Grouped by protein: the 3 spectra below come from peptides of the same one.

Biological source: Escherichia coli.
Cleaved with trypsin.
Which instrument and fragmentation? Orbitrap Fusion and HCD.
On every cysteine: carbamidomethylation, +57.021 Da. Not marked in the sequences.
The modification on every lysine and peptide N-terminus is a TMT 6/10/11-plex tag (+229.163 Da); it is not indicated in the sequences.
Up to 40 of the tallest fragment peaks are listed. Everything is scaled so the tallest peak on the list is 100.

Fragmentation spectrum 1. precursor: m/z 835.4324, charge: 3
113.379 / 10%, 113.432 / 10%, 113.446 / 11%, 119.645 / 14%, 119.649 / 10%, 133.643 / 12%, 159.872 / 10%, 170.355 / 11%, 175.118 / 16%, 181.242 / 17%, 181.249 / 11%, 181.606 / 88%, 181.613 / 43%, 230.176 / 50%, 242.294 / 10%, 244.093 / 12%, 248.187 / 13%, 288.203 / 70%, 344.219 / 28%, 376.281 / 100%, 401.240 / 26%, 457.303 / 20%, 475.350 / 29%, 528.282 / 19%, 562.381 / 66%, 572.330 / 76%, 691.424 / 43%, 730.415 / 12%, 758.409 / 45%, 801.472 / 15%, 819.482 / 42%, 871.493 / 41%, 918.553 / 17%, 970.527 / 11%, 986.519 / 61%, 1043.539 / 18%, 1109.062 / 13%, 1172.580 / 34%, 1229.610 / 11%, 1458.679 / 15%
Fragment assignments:
internal DQ 244.093
b1 344.219
y1 376.281
y5-H2O++ 401.240
b2 457.303
y2 475.350
internal IDWL 528.282
y3 562.381
b3 572.330
y4 691.424
a4 730.415
b4 758.409
y5-H2O 801.472
y5 819.482
b5 871.493
y6 918.553
b6 986.519
b7 1043.539
b8 1172.580
b9 1229.610
b11 1458.679
Best hit: NIDWLDGEGNDQVQESVK
Reliability: secure

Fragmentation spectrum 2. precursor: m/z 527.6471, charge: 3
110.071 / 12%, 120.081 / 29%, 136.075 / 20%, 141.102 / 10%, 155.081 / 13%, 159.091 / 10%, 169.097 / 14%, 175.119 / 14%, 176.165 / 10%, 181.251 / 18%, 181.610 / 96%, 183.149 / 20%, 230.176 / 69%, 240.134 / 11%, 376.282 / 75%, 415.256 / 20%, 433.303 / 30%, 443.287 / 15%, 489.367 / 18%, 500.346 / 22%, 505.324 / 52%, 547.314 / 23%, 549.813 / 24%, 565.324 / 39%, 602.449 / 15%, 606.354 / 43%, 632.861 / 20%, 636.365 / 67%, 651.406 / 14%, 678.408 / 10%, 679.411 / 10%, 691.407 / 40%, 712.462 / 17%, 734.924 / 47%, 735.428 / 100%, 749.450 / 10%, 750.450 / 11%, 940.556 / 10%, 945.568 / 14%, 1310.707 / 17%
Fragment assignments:
F immonium 120.081
y1 376.282
y2 505.324
b3-H2O 547.314
b3 565.324
y3 636.365
b4 678.408
b5 735.428
y4 749.450
b7 945.568
Best hit: FTSIGPLMEK
Reliability: secure

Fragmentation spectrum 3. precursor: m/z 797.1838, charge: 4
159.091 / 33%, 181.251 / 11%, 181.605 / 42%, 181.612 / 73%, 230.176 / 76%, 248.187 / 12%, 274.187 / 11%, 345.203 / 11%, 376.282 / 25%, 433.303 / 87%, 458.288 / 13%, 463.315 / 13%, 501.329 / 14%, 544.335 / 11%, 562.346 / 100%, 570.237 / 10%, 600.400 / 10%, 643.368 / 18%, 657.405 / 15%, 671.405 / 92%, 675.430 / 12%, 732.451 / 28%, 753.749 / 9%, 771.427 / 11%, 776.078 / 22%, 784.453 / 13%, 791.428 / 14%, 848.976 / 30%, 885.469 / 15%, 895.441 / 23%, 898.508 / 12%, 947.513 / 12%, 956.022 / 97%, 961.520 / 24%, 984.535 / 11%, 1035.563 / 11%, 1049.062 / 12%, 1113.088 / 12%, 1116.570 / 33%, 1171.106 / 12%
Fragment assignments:
W immonium 159.091
b1 345.203
y1 376.282
y2 433.303
b2 458.288
y3-H2O 544.335
y3 562.346
b4 643.368
b9++ 671.405
y4 675.430
y5 732.451
b5 771.427
b11++ 784.453
b12++ 848.976
b7 885.469
b13++ 898.508
b14-NH3++ 947.513
b14++ 956.022
y7 961.520
b8 984.535
b15++ 1049.062
b16++ 1113.088
y17-NH3++ 1171.106
Best hit: DLGQQGGVKPEEVDWQDNGLEGK
Reliability: secure

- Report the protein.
  Respiratory nitrate reductase 1 alpha chain (narG, P09152).

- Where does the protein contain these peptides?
  DLGQQGGVKPEEVDWQDNGLEGK (743-765), FTSIGPLMEK (900-909), NIDWLDGEGNDQVQESVK (1230-1247).

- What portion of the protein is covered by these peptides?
  4% of the sequence (51 out of 1247 residues).